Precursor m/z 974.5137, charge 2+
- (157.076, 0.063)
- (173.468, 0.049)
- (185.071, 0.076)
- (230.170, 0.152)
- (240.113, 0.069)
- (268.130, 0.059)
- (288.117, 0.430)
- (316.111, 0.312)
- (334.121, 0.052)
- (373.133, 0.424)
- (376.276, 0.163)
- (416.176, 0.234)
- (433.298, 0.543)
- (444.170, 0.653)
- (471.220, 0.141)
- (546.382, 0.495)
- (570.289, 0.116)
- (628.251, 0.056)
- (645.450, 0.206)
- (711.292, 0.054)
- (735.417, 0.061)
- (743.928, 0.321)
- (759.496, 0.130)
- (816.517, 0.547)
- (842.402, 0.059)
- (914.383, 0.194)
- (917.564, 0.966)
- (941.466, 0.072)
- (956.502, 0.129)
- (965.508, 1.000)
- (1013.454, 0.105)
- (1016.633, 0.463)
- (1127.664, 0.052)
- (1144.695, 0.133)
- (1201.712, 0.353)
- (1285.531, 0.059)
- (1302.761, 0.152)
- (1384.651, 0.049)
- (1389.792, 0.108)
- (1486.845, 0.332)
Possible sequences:
* WM(ox)GAPSTGQVTGNVLGK(tmt): more likely than not, 65%
* W(ox)MGAPSTGQVTGNVLGK(tmt): less likely, 35%
Source protein: Uncharacterized protein (CHLRE_02g102050v5, A0A2K3E2D1); Location: 769-785; Species: Chlamydomonas reinhardtii; Precursor neutral mass: 1947.013 Da
Peak assignments for the leading candidate: 230.17 -> intact tag, 316.11 -> b2-H2O, 334.12 -> b2, 373.13 -> b3-H2O, 376.28 -> y1, 433.30 -> y2, 444.17 -> b4-H2O, 471.22 -> PSTGQ internal, 546.38 -> y3, 570.29 -> PSTGQV internal, 628.25 -> b6-H2O, 645.45 -> y4, 735.42 -> y13-NH3++, 743.93 -> y13++, 759.50 -> y5, 816.52 -> y6, 914.38 -> b9-H2O, 917.56 -> y7, 965.51 -> p-H2O++, 1013.45 -> b10-H2O, 1016.63 -> y8, 1127.66 -> y9-NH3, 1144.70 -> y9, 1201.71 -> y10, 1302.76 -> y11, 1389.79 -> y12, 1486.85 -> y13

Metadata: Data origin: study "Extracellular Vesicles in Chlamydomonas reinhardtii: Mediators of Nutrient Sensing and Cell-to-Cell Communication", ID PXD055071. This sample is of Chlamydomonas reinhardtii origin. The study examines extracellular vesicles released by the green microalga Chlamydomonas reinhardtii at different growth stages and under nitrogen depletion. EV proteomes were compared across logarithmic growth, nitrogen depletion and plateau (stationary) stage cultures, each in triplicate. Conditions of this sample: material: extracellular vesicles from culture medium. Digestion was done with trypsin. Acquired on Orbitrap Fusion with HCD.